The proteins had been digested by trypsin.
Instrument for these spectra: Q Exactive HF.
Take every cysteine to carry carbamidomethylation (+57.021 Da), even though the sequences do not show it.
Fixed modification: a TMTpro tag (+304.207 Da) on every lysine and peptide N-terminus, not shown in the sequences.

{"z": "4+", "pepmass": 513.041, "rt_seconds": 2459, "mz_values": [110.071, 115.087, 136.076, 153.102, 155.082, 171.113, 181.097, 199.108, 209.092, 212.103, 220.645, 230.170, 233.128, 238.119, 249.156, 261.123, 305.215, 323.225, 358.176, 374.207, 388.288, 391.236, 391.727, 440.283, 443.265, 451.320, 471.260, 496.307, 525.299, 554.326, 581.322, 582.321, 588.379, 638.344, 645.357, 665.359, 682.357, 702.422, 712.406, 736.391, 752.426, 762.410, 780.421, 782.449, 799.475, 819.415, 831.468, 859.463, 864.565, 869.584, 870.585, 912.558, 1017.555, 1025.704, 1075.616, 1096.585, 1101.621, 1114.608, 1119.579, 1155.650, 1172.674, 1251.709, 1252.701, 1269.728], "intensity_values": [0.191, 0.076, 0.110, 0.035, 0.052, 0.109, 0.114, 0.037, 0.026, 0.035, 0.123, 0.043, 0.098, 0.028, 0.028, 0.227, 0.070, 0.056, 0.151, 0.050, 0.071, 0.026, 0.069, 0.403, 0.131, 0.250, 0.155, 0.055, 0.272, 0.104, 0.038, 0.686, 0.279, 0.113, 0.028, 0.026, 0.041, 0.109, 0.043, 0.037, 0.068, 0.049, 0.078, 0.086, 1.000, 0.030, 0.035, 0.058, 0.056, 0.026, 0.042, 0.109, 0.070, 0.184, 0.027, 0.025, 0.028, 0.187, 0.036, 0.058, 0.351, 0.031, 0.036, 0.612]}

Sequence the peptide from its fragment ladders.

For precursor m/z 513.041 and charge 4+: neutral mass 2048.135 Da.

In the y series, reading runs from the C-terminus and begins at water plus a proton (19.018):
y1 451.320: +432.302 = K(+304.21)
y2 588.379: +137.059 = H
y3 702.422: +114.043 = N
y4 799.475: +97.053 = P
y5 912.558: +113.083 = L/I
y6 1075.616: +163.058 = Y
y7 1172.674: +97.058 = P
y8 1269.728: +97.054 = P
The last y ion falls 779.41 short of MH+, which corresponds to a gap, left open

The b series is read from the N-terminus and starts from a proton (1.007):
b2 525.299: +524.292 = possibly G + Y, after taking off the terminal +304.21 (order not shown)
b3 582.321: +57.022 = G
b5 780.421: +198.100 = possibly P + T (order not shown)

So far the sequence reads [524.292 Da]G[198.100 Da]PPYLPNHK, with masses in place of the unread parts. Read L as L or I.

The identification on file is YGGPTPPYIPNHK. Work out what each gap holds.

[TMTpro]-YG weighs 524.292, for the gap of 524.292.
PT weighs 198.100, for the gap of 198.100.
Calculated mass 2048.134 Da; observed 2048.135 Da.

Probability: 99%
Ions assigned:
mz,ion
799.475,y4
582.321,b3
1269.728,y8
440.283,a1
1172.674,y7
588.379,y2
525.299,b2
451.320,y1
261.123,int PY
110.071,imm(H)
471.260,int PPYI
358.176,int PPY
181.097,int PT-H2O
136.076,imm(Y)
171.113,int PT-CO
702.422,y3
912.558,y5
554.326,a3
233.128,int PY-CO
782.449,y4-NH3
780.421,b5
305.215,whole tag
391.727,y4-NH3^2+
752.426,a5
859.463,b6-H2O
1155.650,y7-NH3
155.082,int GP
374.207,int PYI
762.410,b5-H2O
682.357,int PPYIPN
199.108,int PT
1252.701,y8-NH3
1119.579,b8-H2O
212.103,int PN
1075.616,y6